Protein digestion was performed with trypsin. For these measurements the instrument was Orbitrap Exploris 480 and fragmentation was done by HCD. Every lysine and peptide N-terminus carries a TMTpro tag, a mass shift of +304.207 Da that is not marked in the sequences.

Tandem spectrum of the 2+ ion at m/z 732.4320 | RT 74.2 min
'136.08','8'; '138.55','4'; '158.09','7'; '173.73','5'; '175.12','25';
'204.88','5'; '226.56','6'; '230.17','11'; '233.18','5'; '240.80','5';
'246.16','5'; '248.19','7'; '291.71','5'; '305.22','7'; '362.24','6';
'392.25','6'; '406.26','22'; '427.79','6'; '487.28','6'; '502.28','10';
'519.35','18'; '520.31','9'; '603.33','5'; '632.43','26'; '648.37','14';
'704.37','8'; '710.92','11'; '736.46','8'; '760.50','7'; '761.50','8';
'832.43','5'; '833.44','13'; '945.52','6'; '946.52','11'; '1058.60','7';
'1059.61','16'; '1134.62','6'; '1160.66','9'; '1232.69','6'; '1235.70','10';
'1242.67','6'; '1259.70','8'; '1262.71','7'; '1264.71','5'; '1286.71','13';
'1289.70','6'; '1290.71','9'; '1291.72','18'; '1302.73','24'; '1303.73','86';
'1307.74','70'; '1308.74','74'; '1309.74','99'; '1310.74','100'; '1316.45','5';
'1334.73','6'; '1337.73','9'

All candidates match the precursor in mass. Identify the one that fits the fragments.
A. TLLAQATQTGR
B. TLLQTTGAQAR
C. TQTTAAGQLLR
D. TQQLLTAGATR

Choice B (TLLQTTGAQAR). Count the b and y ions that match: 7 for A, 12 for B, 3 for C and 3 for D.

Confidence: 99%
Ions assigned: b3 at 632.43, y1 at 175.12, b1 at 406.26, b2 at 519.35, y5 at 502.28, y7 at 704.37, b4 at 760.50, whole tag at 305.22, y1-NH3 at 158.09, y10 at 1058.60, y9 at 945.52, y8 at 832.43, y6 at 603.33, y2 at 246.16